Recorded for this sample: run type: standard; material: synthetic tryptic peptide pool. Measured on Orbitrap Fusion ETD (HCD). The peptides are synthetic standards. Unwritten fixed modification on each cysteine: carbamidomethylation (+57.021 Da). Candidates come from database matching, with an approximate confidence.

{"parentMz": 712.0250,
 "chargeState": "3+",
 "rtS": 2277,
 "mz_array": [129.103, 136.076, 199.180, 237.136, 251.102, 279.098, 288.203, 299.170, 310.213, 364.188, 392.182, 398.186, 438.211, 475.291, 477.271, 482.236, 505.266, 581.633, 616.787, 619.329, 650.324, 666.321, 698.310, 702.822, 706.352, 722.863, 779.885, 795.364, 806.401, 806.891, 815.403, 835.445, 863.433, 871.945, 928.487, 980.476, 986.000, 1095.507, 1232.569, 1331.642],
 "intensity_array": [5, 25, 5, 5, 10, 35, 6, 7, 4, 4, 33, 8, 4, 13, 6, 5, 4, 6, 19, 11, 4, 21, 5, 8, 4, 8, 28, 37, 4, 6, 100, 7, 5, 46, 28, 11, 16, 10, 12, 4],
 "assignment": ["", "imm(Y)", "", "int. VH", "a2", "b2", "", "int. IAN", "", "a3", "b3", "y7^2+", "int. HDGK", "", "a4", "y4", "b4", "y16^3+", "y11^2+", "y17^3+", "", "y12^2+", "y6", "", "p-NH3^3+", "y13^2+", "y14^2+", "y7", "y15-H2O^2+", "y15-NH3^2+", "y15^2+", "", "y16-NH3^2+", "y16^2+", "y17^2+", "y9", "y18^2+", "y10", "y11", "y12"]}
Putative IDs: {"YDLIANIVHDGKPSEGSYR": "firm, 99%"}
Modified residues: none
Molecular formula: C94H144N26O31
Matched intensity: 91%
Backbone bonds with an ion: 13 of 18
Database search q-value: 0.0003
Specificity: one end was not made by the enzyme
Stretches of unproven order: G11-K12, S14-E15, G16-R19